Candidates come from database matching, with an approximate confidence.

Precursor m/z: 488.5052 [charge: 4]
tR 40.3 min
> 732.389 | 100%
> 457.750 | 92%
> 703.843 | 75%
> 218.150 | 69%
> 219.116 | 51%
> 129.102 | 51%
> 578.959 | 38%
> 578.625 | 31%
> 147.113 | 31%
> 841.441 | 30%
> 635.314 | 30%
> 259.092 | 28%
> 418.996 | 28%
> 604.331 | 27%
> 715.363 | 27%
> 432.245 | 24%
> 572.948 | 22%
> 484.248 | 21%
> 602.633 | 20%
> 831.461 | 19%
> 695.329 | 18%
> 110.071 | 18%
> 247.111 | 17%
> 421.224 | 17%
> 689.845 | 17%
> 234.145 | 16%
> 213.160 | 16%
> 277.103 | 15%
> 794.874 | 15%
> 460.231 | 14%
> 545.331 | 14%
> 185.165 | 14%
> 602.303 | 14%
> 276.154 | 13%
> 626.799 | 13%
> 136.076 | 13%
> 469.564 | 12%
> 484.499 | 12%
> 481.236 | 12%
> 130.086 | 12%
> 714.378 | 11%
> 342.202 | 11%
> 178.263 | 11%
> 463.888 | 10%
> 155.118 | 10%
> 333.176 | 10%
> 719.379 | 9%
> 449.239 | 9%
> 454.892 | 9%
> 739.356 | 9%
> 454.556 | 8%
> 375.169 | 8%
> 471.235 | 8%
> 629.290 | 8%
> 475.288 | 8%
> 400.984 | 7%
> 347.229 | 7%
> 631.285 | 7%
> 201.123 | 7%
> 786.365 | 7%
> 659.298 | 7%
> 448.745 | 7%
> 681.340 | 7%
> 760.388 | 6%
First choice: KQEQDQIRNEHIVDAK (confident, 99%)
Modified residues: none
Chemical formula: C81H135N27O29
Monoisotopic mass: 1949.9919 Da
Precursor mass error: -0.1 ppm
Intensity explained: 42%
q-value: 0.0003
Species: Saccharomyces cerevisiae
Measured neutral mass: 1949.992 Da
Residues whose order the peaks leave open: K1-Q4, Q6-E10
Labelled peaks: immonium H at 110.071; y1-H2O at 129.102; y1-NH3 at 130.086; y1 at 147.113; y2-NH3 at 201.123; y2 at 218.150; y3 at 333.176; y4 at 432.245; b11+++ at 469.564; precursor-NH3++++ at 484.248; precursor-NH3++++ isotope at 484.499; y5 at 545.331; b14+++ at 578.625; b14+++ isotope at 578.959; b15+++ at 602.303; b15+++ isotope at 602.633; b10-NH3++ at 626.799; b5 at 629.290; b10++ at 635.314; b11-NH3++ at 695.329; b11++ at 703.843; y12++ at 719.379; b12++ at 760.388

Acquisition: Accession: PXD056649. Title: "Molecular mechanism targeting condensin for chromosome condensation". Sample species: Saccharomyces cerevisiae. Experimental condition: material: recombinant full-length Sgo1 with condensin holo-complex; treatment: BS3 crosslinking; extract: gel band, GluC then trypsin digest. The digesting enzyme was trypsin. Acquisition was done on Orbitrap Fusion Lumos.